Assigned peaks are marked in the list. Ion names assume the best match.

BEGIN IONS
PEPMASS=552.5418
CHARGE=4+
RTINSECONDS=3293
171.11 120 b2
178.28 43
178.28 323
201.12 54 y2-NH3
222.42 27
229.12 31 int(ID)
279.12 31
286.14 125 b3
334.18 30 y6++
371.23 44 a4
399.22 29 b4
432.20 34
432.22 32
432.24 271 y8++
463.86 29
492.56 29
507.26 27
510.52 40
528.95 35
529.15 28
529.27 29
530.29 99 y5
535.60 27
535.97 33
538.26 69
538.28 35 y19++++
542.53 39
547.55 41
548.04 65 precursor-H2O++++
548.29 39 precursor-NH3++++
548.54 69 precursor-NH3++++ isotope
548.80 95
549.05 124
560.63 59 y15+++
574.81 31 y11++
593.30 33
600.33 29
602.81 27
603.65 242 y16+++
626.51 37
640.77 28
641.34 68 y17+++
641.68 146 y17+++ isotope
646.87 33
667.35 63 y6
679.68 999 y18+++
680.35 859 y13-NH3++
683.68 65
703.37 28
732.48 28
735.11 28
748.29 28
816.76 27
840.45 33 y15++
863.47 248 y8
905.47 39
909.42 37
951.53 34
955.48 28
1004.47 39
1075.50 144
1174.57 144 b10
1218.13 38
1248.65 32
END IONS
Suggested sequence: GIDIEFRVEDAVPVHPNTAK (90%)
Modified residues: none
Theoretical neutral mass: 2206.1382 Da
Error: -0.1 ppm
Intensity explained: 67%
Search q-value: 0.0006
Protein match: Probable L-serine dehydratase, beta chain (sdaAB, O34635)
Order not fixed by the main ion series: F6-E9, A11-V12, P13-V14, P16-K20

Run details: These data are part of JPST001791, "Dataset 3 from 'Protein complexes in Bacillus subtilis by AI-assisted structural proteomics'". The origin of the sample is Bacillus subtilis subsp. subtilis str. 168. The sample: strain: 168; material: cells, soluble proteome; treatment: in-cell crosslinking with DSSO; extract: crosslinked peptides enriched by cation exchange and size exclusion chromatography. The sample was digested using trypsin. Instrument | Orbitrap Fusion Lumos.